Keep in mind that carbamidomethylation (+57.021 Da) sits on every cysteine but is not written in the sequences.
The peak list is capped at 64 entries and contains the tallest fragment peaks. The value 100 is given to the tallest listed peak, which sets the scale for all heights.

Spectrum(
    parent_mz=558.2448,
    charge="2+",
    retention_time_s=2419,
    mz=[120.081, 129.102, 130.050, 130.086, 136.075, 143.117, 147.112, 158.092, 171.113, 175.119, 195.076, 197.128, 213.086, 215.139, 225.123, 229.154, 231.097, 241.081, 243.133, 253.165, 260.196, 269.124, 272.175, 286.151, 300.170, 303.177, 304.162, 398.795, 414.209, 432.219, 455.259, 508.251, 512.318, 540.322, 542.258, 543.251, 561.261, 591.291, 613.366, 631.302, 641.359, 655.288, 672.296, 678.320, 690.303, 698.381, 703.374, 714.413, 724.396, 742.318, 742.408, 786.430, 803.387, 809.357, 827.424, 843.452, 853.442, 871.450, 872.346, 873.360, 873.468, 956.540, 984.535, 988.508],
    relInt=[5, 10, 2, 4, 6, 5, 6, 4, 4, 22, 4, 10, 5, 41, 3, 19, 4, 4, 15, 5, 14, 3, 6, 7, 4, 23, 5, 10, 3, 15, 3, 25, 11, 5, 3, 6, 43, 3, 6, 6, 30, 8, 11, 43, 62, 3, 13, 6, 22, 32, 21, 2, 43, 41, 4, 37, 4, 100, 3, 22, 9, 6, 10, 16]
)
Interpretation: ELMSM[+15.9949]GFER (99%)
Chemical formula: C46H74N12O16S2; Calculated monoisotopic mass: 1114.4787 Da; Mass error: -3.3 ppm; Backbone bonds with an ion: 6 of 8; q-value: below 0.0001; Order not shown by the fragments: E1-L2, G6-F7
Matched peaks:
immonium F	120.08
y1-NH3	158.09
y1	175.12
a2	215.14
b2-H2O	225.12
b2	243.13
y2-H2O	286.15
y2	304.16
y4	508.25
y5-CH4SO	591.29
y5	655.29
y6-CH4SO	678.32
y6	742.32
y7-CH4SO	809.36
y7	873.36
Probable co-eluting peptide: IRELETELEEEQR (3+, m/z 558.62): y2 303.18, y3 432.22, b4 512.32, y4 561.26, b5 641.36, y5 690.30, b6 742.41, y6 803.39, b7 871.45, b8 984.54

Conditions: The biological material was derived from Schistosoma mansoni. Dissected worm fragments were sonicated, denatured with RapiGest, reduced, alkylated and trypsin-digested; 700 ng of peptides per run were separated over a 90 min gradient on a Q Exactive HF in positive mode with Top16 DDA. Sample details: material: esophageal fragment of adult worm; time: adult, 45 days after mouse infection. Digestion was done with trypsin. The peptides were measured on Q Exactive HF.